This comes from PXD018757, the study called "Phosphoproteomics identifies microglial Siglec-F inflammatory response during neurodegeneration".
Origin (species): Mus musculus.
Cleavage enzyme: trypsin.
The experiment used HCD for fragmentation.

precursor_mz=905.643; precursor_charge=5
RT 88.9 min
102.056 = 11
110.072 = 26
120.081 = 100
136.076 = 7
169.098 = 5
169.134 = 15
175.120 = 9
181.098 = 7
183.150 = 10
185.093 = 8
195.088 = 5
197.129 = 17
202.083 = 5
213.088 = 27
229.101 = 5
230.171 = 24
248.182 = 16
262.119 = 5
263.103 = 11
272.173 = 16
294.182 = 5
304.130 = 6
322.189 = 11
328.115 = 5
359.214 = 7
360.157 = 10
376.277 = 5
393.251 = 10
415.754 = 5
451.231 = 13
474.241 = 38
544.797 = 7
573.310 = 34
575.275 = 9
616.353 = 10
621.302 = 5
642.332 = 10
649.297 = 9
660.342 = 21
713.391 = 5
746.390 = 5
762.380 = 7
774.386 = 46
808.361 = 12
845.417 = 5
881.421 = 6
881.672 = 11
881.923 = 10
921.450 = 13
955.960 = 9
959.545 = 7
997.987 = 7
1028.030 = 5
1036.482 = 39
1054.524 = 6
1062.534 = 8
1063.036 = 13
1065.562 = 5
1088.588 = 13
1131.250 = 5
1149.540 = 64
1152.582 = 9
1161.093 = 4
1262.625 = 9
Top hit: (+229.16)-EDVSNFDPDFIK(+229.16)EEPVLT(+79.97)PIDEGHLPMINQDEFR
Estimated confidence: high
Modifications: a TMT 6/10/11-plex tag on the N-terminus, a TMT 6/10/11-plex tag on K12 and phosphorylation on T18 | Intensity explained: 77% | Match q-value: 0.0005 | Species: Mus musculus | Precursor neutral mass: 4523.179 Da
Identified fragments: immonium E at 102.056, immonium H at 110.072, immonium F at 120.081, int(PV-CO) at 169.134, y1 at 175.120, int(DP-CO) at 185.093, int(GH) at 195.088, int(PV) at 197.129, int(SN) at 202.083, int(DP) at 213.088, int(PM) at 229.101, cleaved tag at 230.171, int(NF) at 262.119, int(FD) at 263.103, y2 at 322.189, int(DPD) at 328.115, b1 at 359.214, int(FDP) at 360.157, y3 at 451.231, b2 at 474.241, b3 at 573.310, y9++ at 575.275, int(K(+229.16)EE) at 616.353, b4-H2O at 642.332, int(PIDEGH) at 649.297, b4 at 660.342, a5 at 746.390, b5 at 774.386, y6 at 808.361, b6 at 921.450, y16++ at 955.960, int(PDFIK(+229.16)E) at 959.545, b7 at 1036.482, b14++ at 1062.534, b14++ M+1 at 1063.036, y9 at 1149.540, y10 at 1262.625